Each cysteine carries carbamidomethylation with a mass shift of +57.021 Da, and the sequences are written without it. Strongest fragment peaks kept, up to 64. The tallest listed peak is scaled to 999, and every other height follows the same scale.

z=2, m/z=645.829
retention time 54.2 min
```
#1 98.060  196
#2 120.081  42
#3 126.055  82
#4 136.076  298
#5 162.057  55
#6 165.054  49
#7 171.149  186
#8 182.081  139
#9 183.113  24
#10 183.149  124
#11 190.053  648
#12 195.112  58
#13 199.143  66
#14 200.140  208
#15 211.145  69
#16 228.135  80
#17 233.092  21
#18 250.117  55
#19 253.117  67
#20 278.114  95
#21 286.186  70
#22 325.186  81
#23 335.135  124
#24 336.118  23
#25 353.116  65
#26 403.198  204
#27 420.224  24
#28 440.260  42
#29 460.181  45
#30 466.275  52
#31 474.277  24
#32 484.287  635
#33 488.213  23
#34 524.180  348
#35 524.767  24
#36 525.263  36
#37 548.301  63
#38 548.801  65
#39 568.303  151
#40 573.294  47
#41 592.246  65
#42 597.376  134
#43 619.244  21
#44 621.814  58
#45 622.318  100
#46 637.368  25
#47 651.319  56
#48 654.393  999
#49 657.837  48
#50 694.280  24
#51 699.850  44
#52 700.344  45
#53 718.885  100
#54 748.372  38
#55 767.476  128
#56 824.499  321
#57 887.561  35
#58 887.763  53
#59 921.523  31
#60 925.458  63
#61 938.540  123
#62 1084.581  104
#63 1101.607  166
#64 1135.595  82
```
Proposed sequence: [+42.0106]-M[+15.9949]YNGIGLPTPR[+14.0157] (99%)
Mods: acetylation on the N-terminus, oxidation on M1 and methylation on R11 | Source protein: Serine/arginine repetitive matrix protein 2 (SRRM2, Q9UQ35) | Residues: 1-11 | Neutral mass: 1289.643 Da | Order not shown by the fragments: P8-T9, P10-R11
Peak annotations: [(136.08, "Imm-Y"), (162.06, "a(1)"), (183.15, "int(LP-CO)"), (190.05, "b(1)"), (211.15, "int(LP)"), (228.14, "int(GIG)"), (250.12, "int(YN-CO)"), (278.11, "int(YN)"), (286.19, "y(2)"), (335.14, "int(YNG)"), (353.12, "b(2)"), (460.18, "b(4)-CH4SO"), (466.28, "y(4)-H2O"), (484.29, "y(4)"), (524.18, "b(4)"), (597.38, "y(5)"), (637.37, "y(6)-NH3"), (654.39, "y(6)"), (694.28, "b(6)"), (767.48, "y(7)"), (824.50, "y(8)"), (938.54, "y(9)"), (1084.58, "y(10)-NH3"), (1101.61, "y(10)")]

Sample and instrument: Sample species: Homo sapiens. Protein cleavage by trypsin. How were the ions fragmented? By HCD.